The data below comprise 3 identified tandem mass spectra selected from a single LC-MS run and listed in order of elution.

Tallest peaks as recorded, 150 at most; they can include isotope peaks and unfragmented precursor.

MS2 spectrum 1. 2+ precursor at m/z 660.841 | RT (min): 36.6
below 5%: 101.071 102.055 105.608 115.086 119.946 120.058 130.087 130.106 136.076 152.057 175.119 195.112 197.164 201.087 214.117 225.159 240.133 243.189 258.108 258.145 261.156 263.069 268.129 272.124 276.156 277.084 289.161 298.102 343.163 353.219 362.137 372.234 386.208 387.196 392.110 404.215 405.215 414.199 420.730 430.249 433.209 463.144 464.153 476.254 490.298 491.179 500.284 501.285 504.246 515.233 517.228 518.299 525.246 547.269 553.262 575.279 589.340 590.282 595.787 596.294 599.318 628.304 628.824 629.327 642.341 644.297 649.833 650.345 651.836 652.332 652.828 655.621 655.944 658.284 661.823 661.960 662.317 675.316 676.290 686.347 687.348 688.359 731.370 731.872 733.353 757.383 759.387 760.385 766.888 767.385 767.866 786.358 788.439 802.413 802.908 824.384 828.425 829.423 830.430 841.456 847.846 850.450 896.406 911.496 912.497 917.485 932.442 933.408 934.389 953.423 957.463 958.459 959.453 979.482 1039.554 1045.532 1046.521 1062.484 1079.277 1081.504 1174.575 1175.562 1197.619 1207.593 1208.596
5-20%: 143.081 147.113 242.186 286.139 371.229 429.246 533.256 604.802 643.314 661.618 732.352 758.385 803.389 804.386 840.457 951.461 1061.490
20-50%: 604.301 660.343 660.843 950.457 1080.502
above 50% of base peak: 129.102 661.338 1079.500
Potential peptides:
1) IKEFAAQEQEK	99%
Cleavages seen: 9 of 10
Interpreted peaks:
ion	m/z
y1-H2O	129.102
y9	1079.500
precursor(2+) isotope	661.338
precursor(2+)	660.843
y8	950.457
y10(2+)	604.301
y9 isotope	1080.502
y7	803.389
b2	242.186
y6	732.352
y10(2+) isotope	604.802
b3	371.229
y8 isotope	951.461
y9-H2O	1061.490
y7 isotope	804.386
y1	147.113
internal-AA	143.081
y4	533.256
Imm-E	102.055
y9-H2O isotope	1062.484
y6 isotope	733.353
internal-AA-CO	115.086
precursor-NH3(2+)	652.332
y1-H2O isotope	130.106
y3	404.215
y10-NH3(2+)	595.787
precursor-H2O(2+)	651.836
y2-H2O	258.145
y2	276.156
b5	589.340
y1-NH3	130.087
b4-H2O	500.284
b4	518.299
y10	1207.593
Imm-Q	101.071
b3-H2O	353.219
b2-NH3	225.159
precursor-NH3(2+) isotope	652.828
y3-H2O	386.208
b10	1174.575
y9 2nd isotope	1081.504
b4-H2O isotope	501.285
internal-QE	258.108
internal-KEF	405.215
y10-NH3(2+) isotope	596.294
b9	1045.532
y10 isotope	1208.596
b3 isotope	372.234
y7-NH3	786.358
b2 isotope	243.189
y8-H2O	932.442
a4	490.298
Probably mixed in: VDM[+15.9949]EAAGEAPANK, charge 2, m/z 659.80; its peaks: y2 261.156, b3 362.137, y4 429.246, b4 491.179, y6 629.327, y7 686.347, y8 757.383, y9 828.425, y10 957.463

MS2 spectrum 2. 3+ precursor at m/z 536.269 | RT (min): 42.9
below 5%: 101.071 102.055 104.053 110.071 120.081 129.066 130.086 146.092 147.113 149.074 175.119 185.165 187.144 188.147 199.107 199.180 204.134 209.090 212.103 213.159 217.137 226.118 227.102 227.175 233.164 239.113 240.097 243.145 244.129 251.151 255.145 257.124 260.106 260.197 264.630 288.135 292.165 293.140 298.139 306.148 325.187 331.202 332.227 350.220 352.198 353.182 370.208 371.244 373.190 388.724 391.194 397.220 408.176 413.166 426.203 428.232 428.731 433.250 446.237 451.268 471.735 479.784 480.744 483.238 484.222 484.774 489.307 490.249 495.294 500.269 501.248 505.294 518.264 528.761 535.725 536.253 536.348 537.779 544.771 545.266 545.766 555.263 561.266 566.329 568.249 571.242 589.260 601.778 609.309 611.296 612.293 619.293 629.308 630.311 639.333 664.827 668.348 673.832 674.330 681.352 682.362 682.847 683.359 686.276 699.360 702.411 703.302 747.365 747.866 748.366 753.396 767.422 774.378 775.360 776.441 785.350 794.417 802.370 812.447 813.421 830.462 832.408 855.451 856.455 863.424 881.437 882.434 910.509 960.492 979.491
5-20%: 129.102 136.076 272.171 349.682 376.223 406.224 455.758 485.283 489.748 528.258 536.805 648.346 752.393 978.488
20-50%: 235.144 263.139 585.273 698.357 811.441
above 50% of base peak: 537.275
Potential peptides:
1) QQIMQPEADAYKGK	99%
Cleavages seen: 12 of 13
Interpreted peaks:
ion	m/z
Imm-Y	136.076
y1-H2O	129.102
y9(2+)	489.748
y7	752.393
y9	978.488
a1	101.071
b5-H2O	611.296
y6	681.352
b3-NH3	353.182
y10-NH3(2+)	545.266
y1	147.113
y9(2+) isotope	490.249
y9 isotope	979.491
Imm-M	104.053
b5	629.308
b2-NH3	240.097
b4-H2O	483.238
y8	881.437
y7 isotope	753.396
y5	566.329
y2	204.134
y10-H2O(2+)	544.771
y1-NH3	130.086
b4	501.248
b2	257.124
y4	495.294
b3-H2O	352.198
y3	332.227
b3	370.208
b4-NH3	484.222
b2-H2O	239.113
y10-NH3(2+) isotope	545.766
Imm-E	102.055
y8-H2O	863.424
internal-PEAD	413.166
y9-H2O(2+)	480.744
internal-QIM	373.190
b5 isotope	630.311
y8 isotope	882.434
internal-PEA	298.139
y11(2+)	619.293

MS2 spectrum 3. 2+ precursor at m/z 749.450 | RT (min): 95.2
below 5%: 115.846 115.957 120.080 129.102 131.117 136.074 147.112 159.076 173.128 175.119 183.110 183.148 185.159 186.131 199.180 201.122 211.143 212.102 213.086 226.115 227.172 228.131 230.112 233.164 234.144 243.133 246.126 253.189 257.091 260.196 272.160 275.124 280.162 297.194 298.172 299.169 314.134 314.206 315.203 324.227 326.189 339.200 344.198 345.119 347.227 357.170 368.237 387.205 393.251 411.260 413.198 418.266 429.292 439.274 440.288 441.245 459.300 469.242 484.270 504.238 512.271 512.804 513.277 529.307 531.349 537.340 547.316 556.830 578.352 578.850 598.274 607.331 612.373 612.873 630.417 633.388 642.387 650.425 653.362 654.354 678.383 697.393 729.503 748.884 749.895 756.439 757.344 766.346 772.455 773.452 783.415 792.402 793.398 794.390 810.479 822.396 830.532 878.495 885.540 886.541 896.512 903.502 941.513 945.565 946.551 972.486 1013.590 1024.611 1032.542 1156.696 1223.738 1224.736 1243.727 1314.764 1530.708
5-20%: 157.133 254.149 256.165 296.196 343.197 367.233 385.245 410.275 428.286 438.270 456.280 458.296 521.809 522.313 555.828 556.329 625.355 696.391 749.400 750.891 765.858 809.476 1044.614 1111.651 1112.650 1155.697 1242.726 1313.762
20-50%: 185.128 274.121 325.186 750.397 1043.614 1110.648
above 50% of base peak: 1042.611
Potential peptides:
1) LAASLPDTVVLAISK	99%
Cleavages seen: 12 of 14
Interpreted peaks:
ion	m/z
y10	1042.611
y10 isotope	1043.614
b4-H2O	325.186
b2	185.128
b4	343.197
y10(2+)	521.809
a2	157.133
a5	428.286
b5-H2O	438.270
b3	256.165
y12	1242.726
y11	1155.697
y10 2nd isotope	1044.614
internal-ASL-H2O	254.149
y13	1313.762
y10(2+) isotope	522.313
b5	456.280
internal-LAIS	385.245
internal-PDTVVL	625.355
y12 isotope	1243.727
y5	531.349
a4	315.203
y4	418.266
y2	234.144
y6	630.417
internal-AAS	230.112
y13 isotope	1314.764
internal-PDTVV	512.271
y11 isotope	1156.696
y8	830.532
y9	945.565
y1-H2O	129.102
y1	147.112
internal-LP	211.143
y11(2+)	578.352
b4-H2O isotope	326.189
internal-SL	201.122
internal-ASL	272.160
internal-SL-CO	173.128
internal-AS	159.076
b4 isotope	344.198
internal-AAS-H2O	212.102
y3	347.227
y10-H2O(2+)	512.804
a5 isotope	429.292
y11(2+) isotope	578.850
b5-H2O isotope	439.274
internal-LP-CO	183.148
b2 isotope	186.131
internal-PDT	314.134
internal-PDTVV isotope	513.277
internal-PD	213.086

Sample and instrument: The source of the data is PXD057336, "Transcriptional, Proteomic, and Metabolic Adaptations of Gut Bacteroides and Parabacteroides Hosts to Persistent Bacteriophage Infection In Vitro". Digestion protease: trypsin. Instrument: Orbitrap Exploris 480; fragmentation: HCD.